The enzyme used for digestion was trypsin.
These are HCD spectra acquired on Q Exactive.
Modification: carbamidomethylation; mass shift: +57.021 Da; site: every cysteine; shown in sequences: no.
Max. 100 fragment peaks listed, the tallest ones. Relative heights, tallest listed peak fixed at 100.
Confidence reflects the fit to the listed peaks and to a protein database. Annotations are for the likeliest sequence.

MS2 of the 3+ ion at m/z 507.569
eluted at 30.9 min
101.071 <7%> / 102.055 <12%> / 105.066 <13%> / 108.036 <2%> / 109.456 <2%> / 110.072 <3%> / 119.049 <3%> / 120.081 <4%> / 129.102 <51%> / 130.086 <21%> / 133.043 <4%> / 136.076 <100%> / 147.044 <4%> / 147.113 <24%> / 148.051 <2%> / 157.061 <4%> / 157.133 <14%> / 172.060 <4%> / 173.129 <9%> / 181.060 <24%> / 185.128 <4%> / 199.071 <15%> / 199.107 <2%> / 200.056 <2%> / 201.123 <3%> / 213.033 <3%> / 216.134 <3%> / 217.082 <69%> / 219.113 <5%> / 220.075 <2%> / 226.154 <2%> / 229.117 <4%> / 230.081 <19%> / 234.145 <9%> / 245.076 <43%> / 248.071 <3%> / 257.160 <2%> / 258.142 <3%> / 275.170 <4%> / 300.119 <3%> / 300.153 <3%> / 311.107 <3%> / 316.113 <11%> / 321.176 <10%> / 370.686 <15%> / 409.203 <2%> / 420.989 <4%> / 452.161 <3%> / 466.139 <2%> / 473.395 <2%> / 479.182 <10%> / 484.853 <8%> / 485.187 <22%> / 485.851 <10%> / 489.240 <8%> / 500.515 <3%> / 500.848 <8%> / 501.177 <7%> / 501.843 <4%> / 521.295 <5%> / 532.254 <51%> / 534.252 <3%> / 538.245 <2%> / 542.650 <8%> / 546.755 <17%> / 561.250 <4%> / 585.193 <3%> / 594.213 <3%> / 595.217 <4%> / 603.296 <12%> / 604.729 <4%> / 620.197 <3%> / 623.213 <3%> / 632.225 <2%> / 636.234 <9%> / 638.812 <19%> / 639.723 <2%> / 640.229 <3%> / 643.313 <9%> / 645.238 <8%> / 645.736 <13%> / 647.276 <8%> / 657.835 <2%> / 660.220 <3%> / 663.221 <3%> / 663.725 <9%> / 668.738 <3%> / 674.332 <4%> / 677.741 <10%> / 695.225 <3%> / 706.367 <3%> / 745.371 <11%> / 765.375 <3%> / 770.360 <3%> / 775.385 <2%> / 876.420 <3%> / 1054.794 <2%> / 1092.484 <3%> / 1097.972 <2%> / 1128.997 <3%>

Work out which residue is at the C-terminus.
Lysine, i.e. K.

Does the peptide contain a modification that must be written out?
No, none.

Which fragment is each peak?
217.082 = a2, 532.254 = y4, 129.102 = y1-H2O, 245.076 = b2, 147.113 = y1, 130.086 = y1-NH3, 638.812 = y11++, 546.755 = y9++, 102.055 = E immonium, 603.296 = y10++, 316.113 = b3, 489.240 = y8++, 647.276 = y5, 101.071 = Q immonium, 501.177 = int DPCQ, 133.043 = C(cam) immonium, 275.170 = y2, 876.420 = y7, 258.142 = y2-NH3, 300.153 = int ALD, 1092.484 = y9, 775.385 = y6, 257.160 = y2-H2O, 538.245 = y9-NH3++

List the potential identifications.
DEALDTTKDPCQK, 99%

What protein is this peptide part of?
Testican-2 (SPOCK2, H9YV60), residues 80 to 92.

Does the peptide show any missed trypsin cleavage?
No cut occurred after K8, so the count is 1.

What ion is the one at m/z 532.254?
You are looking at y4 at m/z 532.254, which corresponds to the last 4 residues (PCQK), charge 1+.

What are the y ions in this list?
y1, y2, y4, y5, y6, y7, y8, y9, y10 and y11.